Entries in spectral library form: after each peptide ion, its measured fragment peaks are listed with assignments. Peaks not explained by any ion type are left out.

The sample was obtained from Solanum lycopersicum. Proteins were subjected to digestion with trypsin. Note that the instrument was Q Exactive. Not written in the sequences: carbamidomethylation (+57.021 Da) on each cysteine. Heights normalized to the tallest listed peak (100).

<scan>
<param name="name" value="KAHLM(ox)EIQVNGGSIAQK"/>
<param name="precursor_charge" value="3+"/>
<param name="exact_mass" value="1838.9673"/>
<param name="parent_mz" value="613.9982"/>
<MZ>129.102 130.086 147.113 275.171 346.209 363.685 420.228 484.254 597.315 660.367 726.359 774.415 839.444 873.484 967.498</MZ>
<RelativeIntensity>100.0 18.8 69.9 13.7 26.4 20.5 19.4 13.1 14.2 62.3 49.7 86.1 73.6 21.2 24.6</RelativeIntensity>
<label>"y1-H2O" "y1-NH3" "y1" "y2" "y3" "b6++" "b7++" "b8++" "b5" "y7" "b6" "y8" "b7" "y9" "b8"</label>
</scan>
ID confidence: 0.99

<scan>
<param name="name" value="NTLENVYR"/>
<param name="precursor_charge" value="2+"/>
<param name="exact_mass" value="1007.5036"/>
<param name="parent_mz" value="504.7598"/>
<MZ>112.087 136.076 158.093 175.119 188.103 198.087 199.072 216.098 311.169 321.158 338.184 420.224 437.253 551.295 662.331 663.316 680.332 793.417</MZ>
<RelativeIntensity>6.2 78.8 48.9 100.0 38.3 21.8 6.2 25.5 5.8 10.6 21.6 7.3 50.7 45.3 19.7 7.5 89.2 70.6</RelativeIntensity>
<label>"R-NH3 immonium" "Y immonium" "y1-NH3" "y1" "a2" "b2-H2O" "b2-NH3" "b2" "b3-H2O" "y2-NH3" "y2" "y3-NH3" "y3" "y4" "y5-H2O" "y5-NH3" "y5" "y6"</label>
</scan>
ID confidence: 0.95